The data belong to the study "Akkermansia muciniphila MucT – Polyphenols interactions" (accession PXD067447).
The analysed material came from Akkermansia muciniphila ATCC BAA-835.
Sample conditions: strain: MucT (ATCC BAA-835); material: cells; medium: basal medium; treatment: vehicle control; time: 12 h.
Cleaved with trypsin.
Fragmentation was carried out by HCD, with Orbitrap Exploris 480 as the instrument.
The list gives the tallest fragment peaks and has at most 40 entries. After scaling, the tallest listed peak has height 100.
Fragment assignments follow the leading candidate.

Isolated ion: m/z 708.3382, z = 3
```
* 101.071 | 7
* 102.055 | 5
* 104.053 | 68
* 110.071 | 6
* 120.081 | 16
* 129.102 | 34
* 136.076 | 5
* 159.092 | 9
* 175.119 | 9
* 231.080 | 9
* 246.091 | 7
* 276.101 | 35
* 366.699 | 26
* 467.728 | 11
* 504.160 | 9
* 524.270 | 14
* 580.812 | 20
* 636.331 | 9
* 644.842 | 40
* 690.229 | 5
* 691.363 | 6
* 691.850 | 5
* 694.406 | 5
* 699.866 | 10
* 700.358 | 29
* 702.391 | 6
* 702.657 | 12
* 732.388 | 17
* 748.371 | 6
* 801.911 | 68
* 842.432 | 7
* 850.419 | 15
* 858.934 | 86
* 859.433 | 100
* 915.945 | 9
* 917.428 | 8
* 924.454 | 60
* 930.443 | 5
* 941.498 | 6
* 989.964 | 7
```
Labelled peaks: 859.433 is y14++ M+1, 858.934 is y14++, 801.911 is y13++, 104.053 is immonium M, 924.454 is y15++, 644.842 is y11++, 276.101 is b3, 700.358 is y12-NH3++, 366.699 is y6++, 580.812 is y10++, 732.388 is y6, 850.419 is y14-NH3++, 524.270 is y9++, 702.657 is p-NH3+++, 467.728 is y8++, 699.866 is y12-H2O++, 915.945 is y15-NH3++, 159.092 is immonium W, 504.160 is b5-NH3, 636.331 is y11-NH3++, 175.119 is y1, 917.428 is y8-NH3, 246.091 is int(MN), 989.964 is y16++, 101.071 is immonium Q
Potential peptides: {"SGMMNWQQLLSDARWGSR": "99%"}
Chemical formula: C90H139N29O27S2 | Error: +4.3 ppm | Explained intensity: 84%